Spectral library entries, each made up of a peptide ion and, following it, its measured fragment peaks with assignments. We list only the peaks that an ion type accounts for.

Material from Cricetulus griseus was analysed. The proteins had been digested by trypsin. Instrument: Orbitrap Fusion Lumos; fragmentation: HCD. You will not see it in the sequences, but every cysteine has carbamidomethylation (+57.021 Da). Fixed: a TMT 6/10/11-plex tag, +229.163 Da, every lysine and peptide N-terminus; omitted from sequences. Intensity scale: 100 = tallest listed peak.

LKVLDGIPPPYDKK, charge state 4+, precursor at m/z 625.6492
230.170	44	tag ion
343.255	6	b1
350.760	10	b2++
367.271	28	y2++
370.231	5	y5+++
376.276	15	y1
400.294	18	b3++
402.581	18	y6+++
424.784	5	y3++
434.932	6	y7+++
456.836	12	b4++
473.203	6	internal PPYD
506.316	7	y4++
514.350	62	b5++
542.860	86	b6++
554.842	57	y5++
570.256	8	internal PPPYD
599.402	43	b7++
603.369	86	y6++
651.895	100	y7++
700.513	8	b2
733.534	14	y2
799.581	6	b3
842.004	11	y11-H2O++
848.561	5	y3
1027.691	18	b5
1084.713	36	b6
1108.676	27	y5
1169.802	20	a7
1197.797	21	b7
1205.729	22	y6
1302.782	15	y7
Match probability: 0.99

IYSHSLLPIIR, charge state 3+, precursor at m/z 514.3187
158.092	5	y1-NH3
173.128	6	internal SL-CO
175.119	35	y1
183.149	17	internal LP-CO
197.103	4	internal SH-CO
201.123	5	internal SL
211.144	24	internal LP
225.098	5	internal SH
230.170	25	tag ion
249.673	8	y4++
271.176	18	y2-NH3
288.203	9	y2
315.259	14	a1
324.228	11	internal LLP
343.255	28	b1
356.703	13	b4-H2O++
365.708	44	b4++
400.218	66	b5-H2O++
401.287	8	y3
409.224	61	b5++
456.760	10	b6-H2O++
465.765	6	b6++
478.323	5	a2
481.313	22	y4-NH3
498.340	100	y4
506.318	39	b2
565.355	17	a3
575.339	22	b3-H2O
593.349	98	b3
594.397	4	y5-NH3
611.423	36	y5
702.413	5	a4
724.507	31	y6
730.408	8	b4
799.428	5	b5-H2O
811.539	50	y7
817.440	6	b5
Match probability: 0.99

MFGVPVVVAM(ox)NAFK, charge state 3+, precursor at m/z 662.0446
120.081	6	imm F
169.133	7	internal VP-CO
197.129	6	internal VP
230.170	30	tag ion
262.086	4	internal M(ox)N
296.197	8	internal VPV
333.122	6	internal AM(ox)N
361.211	7	b1
376.276	35	y1
480.284	6	a2
523.344	41	y2
565.300	27	b3
594.381	16	y3
636.374	20	a4
664.369	100	b4
691.396	4	y4-NH3
708.423	19	y4
791.461	11	y5-CH4SO
832.494	6	a6
860.490	55	b6
959.557	24	b7
1058.629	5	b8
Match probability: 0.99